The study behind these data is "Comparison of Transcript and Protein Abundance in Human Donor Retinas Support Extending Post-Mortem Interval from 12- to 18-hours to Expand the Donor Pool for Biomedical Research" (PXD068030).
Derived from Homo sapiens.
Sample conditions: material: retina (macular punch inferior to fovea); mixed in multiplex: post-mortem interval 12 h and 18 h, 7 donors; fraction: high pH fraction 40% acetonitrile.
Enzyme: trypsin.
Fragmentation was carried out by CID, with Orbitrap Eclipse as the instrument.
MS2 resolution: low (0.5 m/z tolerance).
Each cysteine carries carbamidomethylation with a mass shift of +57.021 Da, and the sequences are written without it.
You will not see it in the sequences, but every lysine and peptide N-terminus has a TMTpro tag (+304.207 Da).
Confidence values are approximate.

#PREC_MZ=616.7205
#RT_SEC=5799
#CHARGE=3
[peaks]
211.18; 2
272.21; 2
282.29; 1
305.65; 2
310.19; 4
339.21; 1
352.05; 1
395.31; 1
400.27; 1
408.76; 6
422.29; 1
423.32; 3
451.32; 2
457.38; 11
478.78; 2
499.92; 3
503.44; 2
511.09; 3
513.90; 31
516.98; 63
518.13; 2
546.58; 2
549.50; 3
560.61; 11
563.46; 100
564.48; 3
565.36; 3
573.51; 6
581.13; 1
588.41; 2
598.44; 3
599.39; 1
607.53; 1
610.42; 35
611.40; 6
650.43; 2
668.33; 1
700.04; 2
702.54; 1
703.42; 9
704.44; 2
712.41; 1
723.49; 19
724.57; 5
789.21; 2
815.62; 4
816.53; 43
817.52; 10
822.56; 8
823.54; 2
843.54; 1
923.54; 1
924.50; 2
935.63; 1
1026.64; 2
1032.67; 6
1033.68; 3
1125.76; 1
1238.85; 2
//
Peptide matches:
* MAPVLPLVLPLQPR | 0.99
Mods: only the fixed ones; Elemental formula: C81[13C]7H151N19[15N]2O19S; Precursor mass error: +0.3 ppm; Matched intensity: 83%; Protein's organism: Homo sapiens; Neutral mass: 1847.140 Da
Assigned peaks: {"272.21": "y2 +PR", "610.42": "y5 +PLQ", "723.49": "y6 +L", "822.56": "y7 +V", "935.63": "y8 +L", "1032.67": "y9 +P", "516.98": "y9++", "573.51": "y10++ +L", "703.42": "b4", "816.53": "b5 +L", "408.76": "b5++", "457.38": "b6++ +P", "1026.64": "b7 +L", "513.90": "b7++", "1125.76": "b8 +V", "563.46": "b8++", "1238.85": "b9 +L", "789.21": "b12++ +PLQ", "611.40": "y5 isotope", "704.44": "b4 isotope", "724.57": "y6 isotope", "817.52": "b5 isotope", "823.54": "y7 isotope", "1033.68": "y9 isotope"}